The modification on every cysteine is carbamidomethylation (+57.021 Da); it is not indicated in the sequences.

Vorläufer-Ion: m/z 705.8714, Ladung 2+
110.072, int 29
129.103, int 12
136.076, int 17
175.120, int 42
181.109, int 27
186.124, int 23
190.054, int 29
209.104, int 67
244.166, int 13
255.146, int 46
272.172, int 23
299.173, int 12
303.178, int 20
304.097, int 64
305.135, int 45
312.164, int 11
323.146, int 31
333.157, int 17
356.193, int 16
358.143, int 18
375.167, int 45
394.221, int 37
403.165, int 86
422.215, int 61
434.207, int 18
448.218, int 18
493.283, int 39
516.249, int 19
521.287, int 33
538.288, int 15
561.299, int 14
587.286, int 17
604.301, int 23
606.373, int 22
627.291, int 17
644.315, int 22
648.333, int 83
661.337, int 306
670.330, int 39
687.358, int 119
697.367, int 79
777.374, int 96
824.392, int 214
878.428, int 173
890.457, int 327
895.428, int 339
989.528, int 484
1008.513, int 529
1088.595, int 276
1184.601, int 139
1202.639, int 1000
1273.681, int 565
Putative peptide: HANVVLESLASDR
Est. probability: 0.99
PTMs: none
Bonds covered: 10 of 12
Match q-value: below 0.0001
Organism: Toxoplasma gondii
Precursor neutral mass: 1409.728 Da
Order not fixed by the main ion series: A10-D12
Fragment assignments:
110.072, int 29 = Imm-H
129.103, int 12 = unassigned
136.076, int 17 = unassigned
175.120, int 42 = y1
181.109, int 27 = a2
186.124, int 23 = unassigned
190.054, int 29 = unassigned
209.104, int 67 = b2
244.166, int 13 = unassigned
255.146, int 46 = unassigned
272.172, int 23 = unassigned
299.173, int 12 = unassigned
303.178, int 20 = unassigned
304.097, int 64 = unassigned
305.135, int 45 = b3-18
312.164, int 11 = unassigned
323.146, int 31 = b3
333.157, int 17 = unassigned
356.193, int 16 = unassigned
358.143, int 18 = unassigned
375.167, int 45 = unassigned
394.221, int 37 = a4
403.165, int 86 = unassigned
422.215, int 61 = b4
434.207, int 18 = unassigned
448.218, int 18 = y4
493.283, int 39 = unassigned
516.249, int 19 = unassigned
521.287, int 33 = b5
538.288, int 15 = unassigned
561.299, int 14 = y5
587.286, int 17 = unassigned
604.301, int 23 = unassigned
606.373, int 22 = unassigned
627.291, int 17 = unassigned
644.315, int 22 = unassigned
648.333, int 83 = y6
661.337, int 306 = unassigned
670.330, int 39 = unassigned
687.358, int 119 = unassigned
697.367, int 79 = prec-17^2
777.374, int 96 = y7
824.392, int 214 = unassigned
878.428, int 173 = unassigned
890.457, int 327 = y8
895.428, int 339 = unassigned
989.528, int 484 = y9
1008.513, int 529 = unassigned
1088.595, int 276 = y10
1184.601, int 139 = unassigned
1202.639, int 1000 = y11
1273.681, int 565 = y12

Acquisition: The study's record names Homo sapiens and Toxoplasma gondii RH. The sample: strain: RH AP2XII-1 mAID / AP2XI-2 mAID; material: infected human foreskin fibroblast cells; genotype: AP2XII-1 and AP2XI-2 conditional double knockdown (auxin-inducible degron); treatment: indole-3-acetic acid (AP2 depletion); time: 48 h; medium: DMEM with 10% fetal bovine serum. Protease used: trypsin. The instrument used was Q Exactive HF.